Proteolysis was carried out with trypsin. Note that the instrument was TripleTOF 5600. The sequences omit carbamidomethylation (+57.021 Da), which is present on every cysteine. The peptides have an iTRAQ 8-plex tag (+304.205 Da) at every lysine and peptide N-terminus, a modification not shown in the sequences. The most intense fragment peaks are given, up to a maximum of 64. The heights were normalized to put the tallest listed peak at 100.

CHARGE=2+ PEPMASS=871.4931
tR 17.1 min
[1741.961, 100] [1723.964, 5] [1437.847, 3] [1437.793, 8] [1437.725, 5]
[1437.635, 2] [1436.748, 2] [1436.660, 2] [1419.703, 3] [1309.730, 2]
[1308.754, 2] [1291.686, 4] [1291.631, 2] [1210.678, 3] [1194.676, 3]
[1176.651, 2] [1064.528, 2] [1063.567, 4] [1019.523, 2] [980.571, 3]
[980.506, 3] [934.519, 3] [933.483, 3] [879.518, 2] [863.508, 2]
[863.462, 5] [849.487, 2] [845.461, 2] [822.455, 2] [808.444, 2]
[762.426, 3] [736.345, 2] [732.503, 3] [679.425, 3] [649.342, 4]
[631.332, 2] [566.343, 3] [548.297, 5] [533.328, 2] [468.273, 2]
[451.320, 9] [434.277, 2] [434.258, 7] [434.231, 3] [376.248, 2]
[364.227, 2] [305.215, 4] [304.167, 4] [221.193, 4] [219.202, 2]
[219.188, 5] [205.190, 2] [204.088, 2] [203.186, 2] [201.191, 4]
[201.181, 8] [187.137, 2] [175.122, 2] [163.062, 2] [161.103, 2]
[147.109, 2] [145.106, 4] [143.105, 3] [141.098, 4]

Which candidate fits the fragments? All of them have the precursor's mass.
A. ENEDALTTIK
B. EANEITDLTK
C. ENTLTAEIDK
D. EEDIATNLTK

Answer: C

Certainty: 99%
Annotation: 451.32 is y1, 566.34 is y2, 679.43 is y3, 879.52 is y5, 980.57 is y6, 1194.68 is y8, 1308.75 is y9, 434.26 is b1, 548.30 is b2, 649.34 is b3, 762.43 is b4, 863.46 is b5, 934.52 is b6, 1063.57 is b7, 1176.65 is b8, 1291.69 is b9, 631.33 is b3-18, 845.46 is b5-18, 305.22 is tag ion